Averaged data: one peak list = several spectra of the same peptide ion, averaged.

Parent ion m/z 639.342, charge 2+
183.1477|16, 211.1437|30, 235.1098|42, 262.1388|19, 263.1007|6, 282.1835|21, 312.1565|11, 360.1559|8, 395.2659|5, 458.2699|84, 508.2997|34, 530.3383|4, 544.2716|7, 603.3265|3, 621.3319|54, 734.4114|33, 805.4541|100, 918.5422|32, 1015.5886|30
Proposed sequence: DFPLAIYPVDK (99%)
Elemental formula: C62H92N12O17
Intensity explained: 99%
Backbone bonds with an ion: 7 of 10
Residues whose order the peaks leave open: D1-F2, P8-V9, D10-K11
Peaks accounted for: [(262.1388, "y2"), (458.2699, "y4"), (621.3319, "y5"), (734.4114, "y6"), (805.4541, "y7"), (918.5422, "y8"), (1015.5886, "y9"), (508.2997, "y9^2+"), (263.1007, "b2"), (360.1559, "b3"), (544.2716, "b5"), (603.3265, "y5-H2O"), (235.1098, "a2"), (183.1477, "internal PL-CO"), (211.1437, "internal PL"), (282.1835, "internal PLA"), (312.1565, "internal PVD"), (395.2659, "internal PLAI")]

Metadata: The material is from Zea mays. Acquired with CID fragmentation.